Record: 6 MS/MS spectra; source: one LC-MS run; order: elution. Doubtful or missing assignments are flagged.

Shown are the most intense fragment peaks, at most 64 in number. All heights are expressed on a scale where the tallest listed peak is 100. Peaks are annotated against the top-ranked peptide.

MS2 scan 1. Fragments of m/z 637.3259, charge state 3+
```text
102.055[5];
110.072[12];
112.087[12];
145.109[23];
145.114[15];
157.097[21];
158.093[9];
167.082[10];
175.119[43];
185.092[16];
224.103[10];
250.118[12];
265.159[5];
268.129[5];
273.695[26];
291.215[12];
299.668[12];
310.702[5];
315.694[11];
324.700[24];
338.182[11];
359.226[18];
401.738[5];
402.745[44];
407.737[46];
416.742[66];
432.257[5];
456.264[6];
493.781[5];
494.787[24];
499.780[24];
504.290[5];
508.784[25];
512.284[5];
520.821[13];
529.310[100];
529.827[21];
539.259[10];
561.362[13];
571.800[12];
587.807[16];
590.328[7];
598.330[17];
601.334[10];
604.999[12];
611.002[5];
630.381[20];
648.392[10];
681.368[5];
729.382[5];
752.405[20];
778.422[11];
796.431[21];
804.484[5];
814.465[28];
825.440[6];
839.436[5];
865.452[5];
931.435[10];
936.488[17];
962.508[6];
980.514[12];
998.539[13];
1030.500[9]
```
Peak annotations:
R-NH3 immonium 112.087
tag ion 145.109
internal SP-CO 157.097
y1-NH3 158.093
internal SP-H2O 167.082
y1 175.119
internal SP 185.092
y5 2+ 265.159
y6-H3PO4 2+ 299.668
b4-H2O 2+ 315.694
b4 2+ 324.700
b6-H2O 2+ 407.737
b6 2+ 416.742
y4 432.257
b7-H2O 2+ 456.264
b8-H2O 2+ 499.780
b8 2+ 508.784
y5-NH3 512.284
y5 529.310
b3 561.362
y6-H3PO4 598.330
b4-H2O 630.381
b4 648.392
y8-H3PO4 796.431
b6-H2O 814.465
y10-H3PO4 980.514
Peptide: (+144.10)-SGK(+144.10)SPSPSPTS(+79.97)PGSLR
Reliability: 90%
Lower-ranked matches: (+144.10)-SGK(+144.10)SPS(+79.97)PSPTSPGSLR, 5%
Monoisotopic mass: 1908.9550 Da; Intensity explained: 57%; Protein's organism: Mus musculus; Neutral mass: 1908.956 Da

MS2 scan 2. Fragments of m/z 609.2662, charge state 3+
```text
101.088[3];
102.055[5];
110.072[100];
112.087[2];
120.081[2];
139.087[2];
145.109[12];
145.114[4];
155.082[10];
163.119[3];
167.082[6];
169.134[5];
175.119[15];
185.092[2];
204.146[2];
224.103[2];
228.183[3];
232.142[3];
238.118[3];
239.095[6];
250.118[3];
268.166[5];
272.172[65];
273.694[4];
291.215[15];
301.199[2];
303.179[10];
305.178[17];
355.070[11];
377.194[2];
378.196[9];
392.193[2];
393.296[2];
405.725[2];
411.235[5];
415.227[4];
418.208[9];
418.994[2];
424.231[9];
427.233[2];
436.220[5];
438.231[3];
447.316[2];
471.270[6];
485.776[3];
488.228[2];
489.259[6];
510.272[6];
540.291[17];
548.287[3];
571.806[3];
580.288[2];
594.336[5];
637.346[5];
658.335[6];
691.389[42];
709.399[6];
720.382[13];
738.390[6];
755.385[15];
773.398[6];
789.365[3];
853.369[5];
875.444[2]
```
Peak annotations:
H immonium 110.072
R-NH3 immonium 112.087
tag ion 145.109
internal PG 155.082
y1 175.119
a1 204.146
b1 232.142
internal PGL 268.166
y2 272.172
b2 303.179
y7-H3PO4 2+ 378.196
b8-H3PO4 2+ 438.231
b4 471.270
y4-H3PO4 488.228
b5-H3PO4 540.291
b11-H3PO4 2+ 571.806
b6-H3PO4 637.346
y6-H3PO4 658.335
b7-H3PO4 738.390
y7-H3PO4 755.385
y7-CH4SO 789.365
y7 853.369
b8-H3PO4 875.444
Peptide: (+144.10)-SAPAS(+79.97)PTHPGLM(+15.99)S(+79.97)PR
Reliability: 95%
Monoisotopic mass: 1824.7753 Da; Intensity explained: 56%; Protein's organism: Mus musculus; Neutral mass: 1824.777 Da

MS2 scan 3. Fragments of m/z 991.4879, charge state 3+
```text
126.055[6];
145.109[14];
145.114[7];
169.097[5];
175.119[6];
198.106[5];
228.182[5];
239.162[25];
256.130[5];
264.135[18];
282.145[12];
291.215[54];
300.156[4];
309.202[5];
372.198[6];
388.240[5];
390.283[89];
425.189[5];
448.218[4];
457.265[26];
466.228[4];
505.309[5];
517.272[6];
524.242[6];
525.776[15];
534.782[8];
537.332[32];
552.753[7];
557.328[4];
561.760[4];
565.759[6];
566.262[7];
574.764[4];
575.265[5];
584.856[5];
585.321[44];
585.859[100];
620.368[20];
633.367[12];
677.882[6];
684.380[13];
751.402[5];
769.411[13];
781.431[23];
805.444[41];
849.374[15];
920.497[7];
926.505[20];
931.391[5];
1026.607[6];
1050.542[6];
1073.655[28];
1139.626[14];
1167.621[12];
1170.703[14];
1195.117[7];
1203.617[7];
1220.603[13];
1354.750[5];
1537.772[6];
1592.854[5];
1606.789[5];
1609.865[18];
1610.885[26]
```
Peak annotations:
tag ion 145.109
internal PA 169.097
internal PAS 256.130
internal PSP-H2O 264.135
internal PSP 282.145
y1 291.215
internal PTT 300.156
b2 388.240
y2 390.283
b6-H2O 2+ 425.189
b3-H3PO4 457.265
y3 505.309
b8-H2O 2+ 524.242
b9-H3PO4 2+ 534.782
y7 2+ 537.332
b9-H2O 2+ 574.764
b9-H2O 2+ isotope 575.265
b4-H3PO4 585.321
y8 2+ 585.859
y9-H3PO4 2+ 620.368
y4 633.367
y10-H3PO4 2+ 677.882
internal PAK(+144.10)QD 684.380
b6-H3PO4 769.411
internal PPAK(+144.10)QD 781.431
y13-H3PO4 2+ 805.444
b6-H2O 849.374
y7 1073.655
b10-H3PO4 1167.621
y8 1170.703
y10-H3PO4 1354.750
b14-H3PO4 1537.772
y13-H3PO4 1609.865
Peptide: (+144.10)-RSS(+79.97)QPSPTTVPASDS(+79.97)PPAK(+144.10)QDVK(+144.10)
Reliability: 65%
Lower-ranked matches: (+144.10)-RSSQPS(+79.97)PTTVPASDS(+79.97)PPAK(+144.10)QDVK(+144.10), 25%; (+144.10)-RS(+79.97)SQPSPTTVPASDS(+79.97)PPAK(+144.10)QDVK(+144.10), 5%
Protein's organism: Mus musculus; Neutral mass: 2971.442 Da

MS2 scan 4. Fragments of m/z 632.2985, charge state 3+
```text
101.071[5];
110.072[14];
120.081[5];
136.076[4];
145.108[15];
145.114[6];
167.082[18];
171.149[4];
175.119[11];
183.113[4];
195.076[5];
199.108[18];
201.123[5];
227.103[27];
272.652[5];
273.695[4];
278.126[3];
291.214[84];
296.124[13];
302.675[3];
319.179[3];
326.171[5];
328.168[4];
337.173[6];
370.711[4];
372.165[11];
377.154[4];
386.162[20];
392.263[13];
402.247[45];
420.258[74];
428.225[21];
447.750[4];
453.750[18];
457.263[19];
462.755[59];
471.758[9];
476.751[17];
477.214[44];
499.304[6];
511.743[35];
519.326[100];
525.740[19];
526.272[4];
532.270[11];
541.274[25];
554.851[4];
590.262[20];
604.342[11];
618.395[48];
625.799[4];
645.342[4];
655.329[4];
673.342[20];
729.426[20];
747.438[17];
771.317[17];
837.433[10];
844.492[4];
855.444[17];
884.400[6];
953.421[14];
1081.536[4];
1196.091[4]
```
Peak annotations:
tag ion 145.108
internal PE-CO 199.108
internal PE 227.103
b4-H3PO4 2+ 272.652
b3 2+ 278.126
y1 291.214
internal PEV 326.171
b5-H3PO4 2+ 337.173
b5-H2O 2+ 377.154
b5 2+ 386.162
y2-H2O 402.247
y2 420.258
b3-H3PO4 457.263
b7-H3PO4 2+ 477.214
y3 519.326
b8-H3PO4 2+ 525.740
b9-H3PO4 2+ 590.262
y4 618.395
b5-H3PO4 673.342
y5-H2O 729.426
y5 747.438
b5 771.317
y6 844.492
b6 884.400
b7-H3PO4 953.421
Peptide: (+144.10)-RSS(+79.97)SELS(+79.97)PEVVEK(+144.10)
Reliability: 55%
Lower-ranked matches: (+144.10)-RS(+79.97)SSELS(+79.97)PEVVEK(+144.10), 40%
Protein's organism: Mus musculus; Neutral mass: 1893.874 Da

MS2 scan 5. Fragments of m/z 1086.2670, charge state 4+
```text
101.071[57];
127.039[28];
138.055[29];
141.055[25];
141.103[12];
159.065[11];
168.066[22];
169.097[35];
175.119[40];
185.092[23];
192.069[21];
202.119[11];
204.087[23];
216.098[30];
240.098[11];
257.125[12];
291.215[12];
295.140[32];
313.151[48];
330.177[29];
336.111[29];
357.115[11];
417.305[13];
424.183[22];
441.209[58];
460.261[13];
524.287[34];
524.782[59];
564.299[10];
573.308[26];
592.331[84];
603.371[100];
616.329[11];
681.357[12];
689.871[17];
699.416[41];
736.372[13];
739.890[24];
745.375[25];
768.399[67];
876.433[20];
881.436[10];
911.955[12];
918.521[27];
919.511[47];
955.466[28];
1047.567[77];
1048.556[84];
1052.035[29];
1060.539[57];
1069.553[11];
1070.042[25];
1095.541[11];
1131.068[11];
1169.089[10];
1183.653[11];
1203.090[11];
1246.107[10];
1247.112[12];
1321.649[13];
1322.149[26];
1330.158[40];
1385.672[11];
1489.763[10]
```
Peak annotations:
Q immonium 101.071
y1 175.119
internal SGA 216.098
internal PSQ-H2O 295.140
internal PSQ 313.151
b1 417.305
internal PSQQ 441.209
b7 2+ 524.287
b8-NH3 2+ 564.299
y12 2+ 592.331
b9 2+ 616.329
y7 699.416
y15-H3PO4 2+ 739.890
y16-H3PO4 2+ 768.399
y18-H3PO4 2+ 876.433
y19-H3PO4 2+ 911.955
b6 918.521
y20-H3PO4 2+ 955.466
b7 1047.567
y22-H3PO4 2+ 1060.539
y12 1183.653
Peptide: (+144.10)-K(+144.10)ANSTQEPSQQPASSGAS(+79.97)PLSASEGPES(+79.97)PGSSRPSVAGLR
Reliability: 60%
Lower-ranked matches: (+144.10)-K(+144.10)ANSTQEPSQQPAS(+79.97)SGASPLSASEGPES(+79.97)PGSSRPSVAGLR, 10%; (+144.10)-K(+144.10)ANSTQEPSQQPASS(+79.97)GASPLSASEGPES(+79.97)PGSSRPSVAGLR, 10%; (+144.10)-K(+144.10)ANSTQEPS(+79.97)QQPASSGASPLSASEGPES(+79.97)PGSSRPSVAGLR, 5%
Protein's organism: Mus musculus; Neutral mass: 4341.039 Da

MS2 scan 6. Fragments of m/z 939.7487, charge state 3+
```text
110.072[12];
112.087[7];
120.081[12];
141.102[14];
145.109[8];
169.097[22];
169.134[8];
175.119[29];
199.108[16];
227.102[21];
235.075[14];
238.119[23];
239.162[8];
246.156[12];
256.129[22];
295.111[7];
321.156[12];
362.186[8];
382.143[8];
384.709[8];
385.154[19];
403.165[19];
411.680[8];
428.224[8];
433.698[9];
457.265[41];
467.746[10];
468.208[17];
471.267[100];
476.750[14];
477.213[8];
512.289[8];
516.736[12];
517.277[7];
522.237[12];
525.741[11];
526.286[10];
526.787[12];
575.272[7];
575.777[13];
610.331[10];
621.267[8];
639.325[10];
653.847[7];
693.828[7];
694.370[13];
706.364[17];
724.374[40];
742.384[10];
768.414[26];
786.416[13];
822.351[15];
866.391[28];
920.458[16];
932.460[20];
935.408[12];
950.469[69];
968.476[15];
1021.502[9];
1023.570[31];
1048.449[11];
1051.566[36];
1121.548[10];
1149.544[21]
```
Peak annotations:
R-NH3 immonium 112.087
F immonium 120.081
internal PA-CO 141.102
tag ion 145.109
internal PA 169.097
y1 175.119
internal PE-CO 199.108
internal PE 227.102
internal SM(+15.99) 235.075
internal PAS-H2O 238.119
y2 246.156
internal PAS 256.129
internal M(+15.99)F 295.111
internal SM(+15.99)F 382.143
b6-H3PO4 2+ 384.709
y8-NH3 2+ 403.165
y8 2+ 411.680
b7-H3PO4 2+ 428.224
b6 2+ 433.698
b3-H3PO4 457.265
b7-H2O 2+ 468.208
y5 471.267
b8-H3PO4 2+ 476.750
b7 2+ 477.213
b8-H2O 2+ 516.736
b8 2+ 525.741
b9-H3PO4 2+ 526.286
b9-H3PO4 2+ isotope 526.787
b9 2+ 575.272
b11-H3PO4 2+ 610.331
internal PASM(+15.99)FA 621.267
b12-H3PO4 2+ 653.847
b12-H2O 2+ 693.828
y8-H3PO4 724.374
b6-H3PO4 768.414
y8 822.351
b6 866.391
b7-H2O 935.408
y10-H3PO4 950.469
y11-H3PO4 1021.502
y10 1048.449
b9-H3PO4 1051.566
a9 1121.548
b9 1149.544
Peptide: (+144.10)-SRS(+79.97)PVDSPVPASM(+15.99)FAPEPSS(+79.97)PGAAR
Reliability: 75%
Lower-ranked matches: (+144.10)-S(+79.97)RSPVDSPVPASM(+15.99)FAPEPSS(+79.97)PGAAR, 15%; (+144.10)-SRS(+79.97)PVDSPVPASM(+15.99)FAPEPS(+79.97)SPGAAR, 5%
Protein's organism: Mus musculus; Neutral mass: 2816.224 Da

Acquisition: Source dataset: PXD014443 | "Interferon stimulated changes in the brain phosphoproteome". The sample comes from Mus musculus. Urea/thiourea lysis, reduction/alkylation, trypsin digestion, 4-plex iTRAQ labelling, phosphopeptide enrichment into single, multi and non-phosphorylated pools, offline HILIC fractionation (10 fractions), DDA on Q Exactive Plus. Experimental condition: material: primary astrocytes; extract: singly phosphorylated peptides; fraction: 2. The peptides result from digestion with trypsin.